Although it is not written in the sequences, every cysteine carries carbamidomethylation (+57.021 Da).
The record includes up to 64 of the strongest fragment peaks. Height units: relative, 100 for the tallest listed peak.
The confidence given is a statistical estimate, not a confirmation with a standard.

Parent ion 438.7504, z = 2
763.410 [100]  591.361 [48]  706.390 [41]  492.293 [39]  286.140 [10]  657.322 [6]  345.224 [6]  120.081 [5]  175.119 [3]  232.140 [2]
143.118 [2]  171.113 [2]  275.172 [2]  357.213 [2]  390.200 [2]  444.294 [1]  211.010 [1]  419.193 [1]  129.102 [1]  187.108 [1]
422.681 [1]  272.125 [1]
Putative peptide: LGDVFIGR (99%)
Modified residues: none | Calculated monoisotopic mass: 875.4865 Da | Precursor mass error: -0.3 ppm | Bond coverage: 7 of 7 | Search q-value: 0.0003 | Species: Homo sapiens | Precursor neutral mass: 875.486 Da | Specificity: one end was not made by the enzyme
Fragment ions:
imm(F): 120.081
a2: 143.118
b2: 171.113
y1: 175.119
y2: 232.140
GDV internal: 272.125
b3: 286.140
y3: 345.224
GDVF internal: 419.193
y4: 492.293
y5: 591.361
y6: 706.390
y7: 763.410

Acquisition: In terms of species, the sample is from Homo sapiens. Experimental condition: clinical group: ovarian cancer metastasis; extract: ECM enrichment, urea solubilization, trypsin digest. Enzyme: trypsin. Which instrument? Q Exactive.